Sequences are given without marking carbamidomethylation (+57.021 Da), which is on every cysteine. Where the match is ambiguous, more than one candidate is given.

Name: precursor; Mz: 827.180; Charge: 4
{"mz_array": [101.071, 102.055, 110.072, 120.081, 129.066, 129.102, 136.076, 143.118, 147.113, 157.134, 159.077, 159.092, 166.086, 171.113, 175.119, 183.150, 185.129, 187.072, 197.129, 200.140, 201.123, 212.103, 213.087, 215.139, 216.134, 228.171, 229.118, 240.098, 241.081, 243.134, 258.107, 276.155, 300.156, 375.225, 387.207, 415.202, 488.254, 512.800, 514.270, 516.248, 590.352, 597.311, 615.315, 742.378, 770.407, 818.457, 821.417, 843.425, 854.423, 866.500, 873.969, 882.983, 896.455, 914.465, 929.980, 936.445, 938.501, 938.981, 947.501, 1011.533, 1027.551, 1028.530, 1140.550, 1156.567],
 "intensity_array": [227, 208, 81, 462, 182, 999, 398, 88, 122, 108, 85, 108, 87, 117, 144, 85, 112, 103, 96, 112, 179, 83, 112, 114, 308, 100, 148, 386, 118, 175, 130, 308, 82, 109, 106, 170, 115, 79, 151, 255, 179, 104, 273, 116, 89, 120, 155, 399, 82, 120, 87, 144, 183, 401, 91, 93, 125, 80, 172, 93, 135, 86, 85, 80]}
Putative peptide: TPM[+15.9949]GIVLDALEQQEEGINRLTDYISKVKE
Match confidence: 0.90
Runners-up: nothing close
Modified residues: oxidation on M3
Formula: C143H237N37O50S
Calculated monoisotopic mass: 3304.6861 Da
Bonds covered: 13 of 28
Source protein: PRA1 family protein 3 (ARL6IP5, O75915)
Protein's organism: Homo sapiens
Residues the ladder does not order: T1-I5, L7-D8, E11-Q12, G16-D22, Y23-I24, S25-K26, K28-E29
Peak annotations:
| m/z | ion |
|---|---|
| 276.16 | y2 |
| 375.23 | y3 |
| 590.35 | y5 |
| 866.50 | y7 |
| 818.46 | y14 2+ |
| 882.98 | y15 2+ |
| 947.50 | y16 2+ |
| 1011.53 | y17 2+ |
| 516.25 | b5 |
| 615.32 | b6 |
| 843.43 | b8 |
| 914.47 | b9 |
| 1027.55 | b10 |
| 873.97 | y15-H2O 2+ |
| 938.50 | y16-H2O 2+ |
| 938.98 | y16-NH3 2+ |
| 597.31 | b6-H2O |
| 896.46 | b9-H2O |
| 171.11 | a2 |
| 488.25 | a5 |
| 300.16 | LDA internal |
| 415.20 | PM[+15.9949]GI internal |
| 514.27 | PM[+15.9949]GIV internal |
| 101.07 | imm. Q |
| 102.06 | imm. E |
| 136.08 | imm. Y |

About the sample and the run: This sample is of Homo sapiens origin. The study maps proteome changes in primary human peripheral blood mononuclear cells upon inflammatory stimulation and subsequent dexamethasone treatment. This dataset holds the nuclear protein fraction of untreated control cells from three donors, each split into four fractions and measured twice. Fragmentation type: HCD.